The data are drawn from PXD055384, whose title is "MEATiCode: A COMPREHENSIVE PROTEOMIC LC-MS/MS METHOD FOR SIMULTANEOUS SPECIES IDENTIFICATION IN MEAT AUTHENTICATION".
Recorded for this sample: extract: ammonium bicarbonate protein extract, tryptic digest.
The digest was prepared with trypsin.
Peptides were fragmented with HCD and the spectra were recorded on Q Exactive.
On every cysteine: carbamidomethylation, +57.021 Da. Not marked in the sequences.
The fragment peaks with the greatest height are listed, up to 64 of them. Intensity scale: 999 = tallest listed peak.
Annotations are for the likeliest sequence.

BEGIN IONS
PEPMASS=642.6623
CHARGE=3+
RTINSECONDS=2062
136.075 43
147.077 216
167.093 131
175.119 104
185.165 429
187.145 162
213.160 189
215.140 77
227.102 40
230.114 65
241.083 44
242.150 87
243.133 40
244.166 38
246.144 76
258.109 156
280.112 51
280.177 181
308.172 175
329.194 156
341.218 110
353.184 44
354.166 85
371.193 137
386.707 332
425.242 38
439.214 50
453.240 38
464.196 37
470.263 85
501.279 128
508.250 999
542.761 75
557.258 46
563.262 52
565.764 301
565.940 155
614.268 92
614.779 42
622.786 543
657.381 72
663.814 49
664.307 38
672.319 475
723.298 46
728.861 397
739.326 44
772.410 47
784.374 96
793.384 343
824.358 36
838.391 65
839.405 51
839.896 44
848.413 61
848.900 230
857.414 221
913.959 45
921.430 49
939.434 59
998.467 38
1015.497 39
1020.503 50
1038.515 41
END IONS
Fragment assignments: 175.119 (y(1)); 185.165 (a(2)); 213.160 (b(2)); 215.140 (internal EL-CO); 230.114 (internal AGT); 242.150 (internal LQ); 243.133 (internal EL); 258.109 (internal QE); 329.194 (y(6)^2); 341.218 (b(3)); 353.184 (internal LQE-H2O); 371.193 (internal LQE); 386.707 (y(7)^2); 453.240 (b(4)-NH3); 470.263 (b(4)); 501.279 (y(5)); 508.250 (y(10)^2); 565.764 (y(11)^2); 614.268 (y(12)-NH3^2); 622.786 (y(12)^2); 657.381 (y(6)); 672.319 (y(13)^2); 728.861 (y(14)^2); 772.410 (y(7)); 784.374 (y(15)-H2O^2); 793.384 (y(15)^2); 848.413 (y(16)-H2O^2); 848.900 (y(16)-NH3^2); 857.414 (y(16)^2); 913.959 (y(17)^2); 998.467 (y(10)-NH3); 1015.497 (y(10))
Top candidate: VLQELVNDGADDRPAGTR [0.99]
Mods: none; Monoisotopic mass: 1924.9603 Da; Precursor error: +2.5 ppm; Bonds covered: 12 of 17; Protein: PDZ and LIM domain protein 3 (PDLIM3, Q3SYZ8); Residues: 207-224; Taxon: Bos taurus; Order taken from the database: G9-D11, P14-T17